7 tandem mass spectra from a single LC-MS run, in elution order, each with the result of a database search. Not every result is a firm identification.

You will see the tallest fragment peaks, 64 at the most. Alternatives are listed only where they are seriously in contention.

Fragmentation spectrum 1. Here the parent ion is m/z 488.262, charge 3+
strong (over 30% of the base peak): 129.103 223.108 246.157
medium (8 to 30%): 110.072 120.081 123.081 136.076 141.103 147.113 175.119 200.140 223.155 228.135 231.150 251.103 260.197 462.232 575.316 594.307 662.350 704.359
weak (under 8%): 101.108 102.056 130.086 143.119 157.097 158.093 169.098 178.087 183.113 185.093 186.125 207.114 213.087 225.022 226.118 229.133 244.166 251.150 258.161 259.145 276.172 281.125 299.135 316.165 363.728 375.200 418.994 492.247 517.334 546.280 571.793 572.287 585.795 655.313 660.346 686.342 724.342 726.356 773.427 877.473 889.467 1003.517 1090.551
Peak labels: 175.12 = y1, 246.16 = y2, 375.20 = y3, 462.23 = y4, 575.32 = y5, 704.36 = y6, 1003.52 = y8, 1090.55 = y9, 594.31 = y10^2, 276.17 = b2, 158.09 = y1-NH3, 229.13 = y2-NH3, 223.11 = y4-NH3^2, 686.34 = y6-H2O, 585.80 = y10-NH3^2, 258.16 = b2-H2O, 259.15 = b2-NH3, 101.11 = a1, 281.13 = internal PSN-H2O, 299.14 = internal PSN, 102.06 = E immonium, 120.08 = F immonium
Matches:
#1 KFPSNK(cam)ELSEAR (likely)
Neutral mass: 1461.764 Da

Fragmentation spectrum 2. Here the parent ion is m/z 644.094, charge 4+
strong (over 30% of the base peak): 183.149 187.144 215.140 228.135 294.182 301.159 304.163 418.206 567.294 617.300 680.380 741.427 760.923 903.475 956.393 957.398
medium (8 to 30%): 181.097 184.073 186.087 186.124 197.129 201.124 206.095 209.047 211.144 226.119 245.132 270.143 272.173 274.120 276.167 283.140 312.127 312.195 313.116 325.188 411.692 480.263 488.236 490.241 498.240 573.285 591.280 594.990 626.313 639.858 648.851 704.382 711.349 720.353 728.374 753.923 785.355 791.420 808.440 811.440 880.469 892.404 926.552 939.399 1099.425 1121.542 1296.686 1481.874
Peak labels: 304.16 = y2, 181.10 = y3^2, 418.21 = y4, 741.43 = y7, 926.55 = y9, 1296.69 = y13, 648.85 = y13^2, 753.92 = y15^2, 903.48 = y18^2, 228.14 = b3, 325.19 = b4, 573.29 = b12-H2O^2, 283.14 = internal GQP, 294.18 = internal PLT-H2O, 312.20 = internal PLT
Matches:
#1 AGVPQKDANGQPLTGPDGKPLLGGER isolated at M+1 (likely)
#2 AGVPQKDAN(deam)GQPLTGPDGKPLLGGER (unlikely)
The 1 Da shift has two readings: isotope or deamidation.
Protein match: Vitamin B12-dependent ribonucleotide reductase (nrdJ, A0A0K2GCN6)
Neutral mass: 2572.347 Da (M+1 peak)

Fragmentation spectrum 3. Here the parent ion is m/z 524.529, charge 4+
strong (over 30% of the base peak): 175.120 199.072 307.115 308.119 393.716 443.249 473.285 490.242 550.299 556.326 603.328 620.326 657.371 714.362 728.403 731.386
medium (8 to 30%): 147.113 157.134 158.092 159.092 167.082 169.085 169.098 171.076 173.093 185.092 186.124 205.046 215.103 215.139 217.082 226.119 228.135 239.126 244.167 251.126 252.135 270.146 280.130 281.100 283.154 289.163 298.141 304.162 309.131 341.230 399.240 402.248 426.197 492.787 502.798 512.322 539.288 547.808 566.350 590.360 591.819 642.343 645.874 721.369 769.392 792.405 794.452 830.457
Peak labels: 175.12 = y1, 289.16 = y2, 402.25 = y3, 473.29 = y4, 620.33 = y5, 721.37 = y6, 792.41 = y7, 393.72 = b7^2, 443.25 = b8^2, 492.79 = b9^2, 550.30 = b10^2, 158.09 = y1-NH3, 556.33 = y5-CH4SO, 657.37 = y6-CH4SO, 728.40 = y7-CH4SO, 769.39 = b7-NH3, 591.82 = b11-H2O^2, 642.34 = b12-H2O^2
Matches:
#1 RRLSGTDVVDTTATM(ox)ALNR isolated at M+2 (confident)
Elemental formula: C84H149N29O31S
Intensity explained: 40%
Bond coverage: 11 of 18
Protein match: Large ribosomal subunit protein bL35 (rpmI, A0A0K2G751)
Neutral mass: 2094.087 Da (M+2 peak)

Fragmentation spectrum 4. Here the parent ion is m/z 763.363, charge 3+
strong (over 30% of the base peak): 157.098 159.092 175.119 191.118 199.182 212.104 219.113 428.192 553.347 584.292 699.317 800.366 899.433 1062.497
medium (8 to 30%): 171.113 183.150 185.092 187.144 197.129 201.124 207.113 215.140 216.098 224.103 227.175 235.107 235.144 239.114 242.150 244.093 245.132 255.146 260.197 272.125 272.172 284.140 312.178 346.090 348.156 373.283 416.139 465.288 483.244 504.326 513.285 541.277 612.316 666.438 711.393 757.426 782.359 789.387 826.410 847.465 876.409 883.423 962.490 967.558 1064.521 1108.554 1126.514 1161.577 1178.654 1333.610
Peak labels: 175.12 = y1, 312.18 = y2, 483.24 = y4, 584.29 = y5, 699.32 = y6, 800.37 = y7, 899.43 = y8, 1062.50 = y9, 1161.58 = y10, 1333.61 = y12, 185.09 = b2, 428.19 = b4, 541.28 = b5, 612.32 = b6, 711.39 = b7, 826.41 = b8, 883.42 = b9, 1126.51 = b12, 284.14 = y5-NH3^2, 782.36 = y7-H2O, 157.10 = a2, 513.29 = a5, 171.11 = internal GI, 201.12 = internal VT, 242.15 = internal GIA, 244.09 = internal DGA, 272.13 = internal VDG, 159.09 = W immonium
Matches:
#1 SPWGIAVDGAGDVYVTDTGNHR isolated at M+1 (confident)
Elemental formula: C99H147N29O34
Intensity explained: 51%
Bond coverage: 17 of 21
Protein match: Putative NHL repeat protein (NITMOv2_1342, A0A0K2G9Z7)
Neutral mass: 2287.067 Da (M+1 peak)

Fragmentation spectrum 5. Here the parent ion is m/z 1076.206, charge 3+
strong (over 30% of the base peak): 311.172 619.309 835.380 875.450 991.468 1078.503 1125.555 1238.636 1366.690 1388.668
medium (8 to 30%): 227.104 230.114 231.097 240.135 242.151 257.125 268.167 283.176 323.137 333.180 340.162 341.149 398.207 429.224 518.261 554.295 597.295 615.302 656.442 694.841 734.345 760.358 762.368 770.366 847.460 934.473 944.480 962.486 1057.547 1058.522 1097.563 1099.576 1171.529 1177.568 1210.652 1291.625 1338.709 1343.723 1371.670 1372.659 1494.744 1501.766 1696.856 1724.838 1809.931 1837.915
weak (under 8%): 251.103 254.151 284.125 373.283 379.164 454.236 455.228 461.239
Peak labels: 333.18 = y3, 461.24 = y4, 518.26 = y5, 619.31 = y6, 734.35 = y7, 835.38 = y8, 991.47 = y10, 1078.50 = y11, 1177.57 = y12, 1291.63 = y13, 1388.67 = y14, 694.84 = y14^2, 1501.77 = y15, 429.22 = b4, 615.30 = b5, 762.37 = b6, 875.45 = b7, 962.49 = b8, 1125.56 = b9, 1238.64 = b10, 1366.69 = b11, 1494.74 = b12, 1724.84 = b14, 1837.92 = b15, 597.30 = b5-H2O, 944.48 = b8-H2O, 847.46 = a7, 1097.56 = a9, 1696.86 = a14, 1809.93 = a15, 230.11 = internal QT, 231.10 = internal TE, 242.15 = internal LQ, 251.10 = internal SY, 257.13 = internal QQ, 311.17 = internal PNV, 398.21 = internal PNVS, 455.23 = internal PNVSG, 554.30 = internal PNVSGV
Matches:
#1 SRGQWFLSYLQQTELPNVSGVTDTGQDAK isolated at M+1 (confident)
Elemental formula: C141H217N39O48
Intensity explained: 77%
Bond coverage: 21 of 28
Protein match: LPS-assembly protein LptD (NITMOv2_1443, A0A0K2GA99)
Neutral mass: 3225.596 Da (M+1 peak)

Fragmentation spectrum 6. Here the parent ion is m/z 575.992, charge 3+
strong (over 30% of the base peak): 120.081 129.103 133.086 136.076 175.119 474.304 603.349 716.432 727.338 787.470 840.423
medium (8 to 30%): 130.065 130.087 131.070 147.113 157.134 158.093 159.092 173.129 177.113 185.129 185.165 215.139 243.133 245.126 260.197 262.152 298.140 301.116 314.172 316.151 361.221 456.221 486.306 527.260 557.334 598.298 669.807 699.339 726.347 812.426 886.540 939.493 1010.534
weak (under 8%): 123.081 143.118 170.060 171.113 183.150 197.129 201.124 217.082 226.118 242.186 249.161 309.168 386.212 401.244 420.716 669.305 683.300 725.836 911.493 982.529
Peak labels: 175.12 = y1, 262.15 = y2, 361.22 = y3, 474.30 = y4, 603.35 = y5, 716.43 = y6, 787.47 = y7, 886.54 = y8, 456.22 = b4, 527.26 = b5, 598.30 = b6, 727.34 = b7, 840.42 = b8, 420.72 = b8^2, 939.49 = b9, 1010.53 = b10, 158.09 = y1-NH3, 245.13 = y2-NH3, 699.34 = a7, 812.43 = a8, 911.49 = a9, 982.53 = a10, 143.12 = internal VA-CO, 157.13 = internal AI-CO, 171.11 = internal VA, 185.13 = internal AI, 215.14 = internal EL-CO, 243.13 = internal EL, 314.17 = internal AEL
Matches:
#1 (fo)-RVGDAAELVAIELVSR (likely)
Neutral mass: 1724.954 Da

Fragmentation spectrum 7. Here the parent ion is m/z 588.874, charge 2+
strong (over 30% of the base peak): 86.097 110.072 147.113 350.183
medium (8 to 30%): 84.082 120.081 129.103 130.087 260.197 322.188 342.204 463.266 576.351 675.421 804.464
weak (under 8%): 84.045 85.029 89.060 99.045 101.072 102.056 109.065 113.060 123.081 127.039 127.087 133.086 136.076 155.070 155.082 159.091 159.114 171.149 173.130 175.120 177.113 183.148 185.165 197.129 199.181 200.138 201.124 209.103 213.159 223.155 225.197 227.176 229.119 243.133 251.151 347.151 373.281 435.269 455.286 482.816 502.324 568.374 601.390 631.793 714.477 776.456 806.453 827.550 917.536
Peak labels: 147.11 = y1, 260.20 = y2, 373.28 = y3, 502.32 = y4, 601.39 = y5, 714.48 = y6, 482.82 = y8^2, 350.18 = b3, 463.27 = b4, 576.35 = b5, 675.42 = b6, 804.46 = b7, 129.10 = y1-H2O, 130.09 = y1-NH3, 322.19 = a3, 435.27 = a4, 185.17 = internal LV-CO, 199.18 = internal LL-CO, 201.12 = internal VE-CO, 209.10 = internal AH, 213.16 = internal LV, 223.16 = internal HL-CO, 227.18 = internal LL, 229.12 = internal VE, 243.13 = internal EL, 251.15 = internal HL, 342.20 = internal LVE, 455.29 = internal LLVE, 84.05 = E-H2O immonium, 84.08 = K-NH3 immonium, 86.10 = L/I immonium, 102.06 = E immonium, 110.07 = H immonium
Matches:
#1 (fo)-LAHLLVELIK (probable)
Elemental formula: C56H97N13O14
Intensity explained: 82%
Bond coverage: 8 of 9
Protein match: Transcriptional regulator (NITMOv2_4136, A0A0K2GHS5)
Neutral mass: 1175.733 Da

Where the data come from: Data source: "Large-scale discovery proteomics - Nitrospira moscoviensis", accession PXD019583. The analysed material came from Nitrospira moscoviensis. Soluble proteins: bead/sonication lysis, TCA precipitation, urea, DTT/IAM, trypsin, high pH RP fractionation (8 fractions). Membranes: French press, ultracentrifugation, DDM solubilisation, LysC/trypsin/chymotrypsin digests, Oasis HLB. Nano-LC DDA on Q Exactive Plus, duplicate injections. Sample conditions: strain: M-1; genome: NZ_CP011801.1; material: cells; medium: NOB mineral salts medium with nitrite; setting: membrane bioreactor, steady state; extract: membrane protein fraction (DDM solubilised). Protease for the digest: trypsin.